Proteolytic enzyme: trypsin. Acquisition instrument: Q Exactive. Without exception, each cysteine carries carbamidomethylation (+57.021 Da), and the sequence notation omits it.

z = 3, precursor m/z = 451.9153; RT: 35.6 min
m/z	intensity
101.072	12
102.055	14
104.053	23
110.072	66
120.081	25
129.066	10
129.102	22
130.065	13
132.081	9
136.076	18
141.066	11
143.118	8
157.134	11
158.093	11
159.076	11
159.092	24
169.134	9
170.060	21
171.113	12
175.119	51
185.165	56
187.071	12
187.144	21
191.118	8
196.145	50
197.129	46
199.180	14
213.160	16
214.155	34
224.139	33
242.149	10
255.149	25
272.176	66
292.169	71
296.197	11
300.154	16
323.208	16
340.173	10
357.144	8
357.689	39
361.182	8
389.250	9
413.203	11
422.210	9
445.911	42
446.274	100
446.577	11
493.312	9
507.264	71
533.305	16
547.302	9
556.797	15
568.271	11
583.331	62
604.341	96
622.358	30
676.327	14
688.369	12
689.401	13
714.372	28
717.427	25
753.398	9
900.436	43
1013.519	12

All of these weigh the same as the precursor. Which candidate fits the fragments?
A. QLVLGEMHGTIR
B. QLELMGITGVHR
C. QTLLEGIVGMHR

Best fit: A

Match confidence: 0.99
Fragment matches: 175.119: y1 | 389.250: y3 | 446.274: y4 | 583.331: y5 | 292.169: y5++ | 714.372: y6 | 357.689: y6++ | 422.210: y7++ | 900.436: y8 | 1013.519: y9 | 507.264: y9++ | 556.797: y10++ | 242.149: b2 | 158.093: y1-NH3 | 413.203: y7-H2O++ | 224.139: b2-H2O | 323.208: b3-H2O | 493.312: b5-H2O | 622.358: b6-H2O | 753.398: b7-H2O | 101.072: a1 | 214.155: a2 | 445.911: parent-H2O+++ | 141.066: int. GT-H2O | 143.118: int. LG-CO | 159.076: int. GT | 171.113: int. LG | 185.165: int. LV-CO | 187.071: int. GE | 213.160: int. LV | 300.154: int. LGE | 102.055: imm. E | 104.053: imm. M | 110.072: imm. H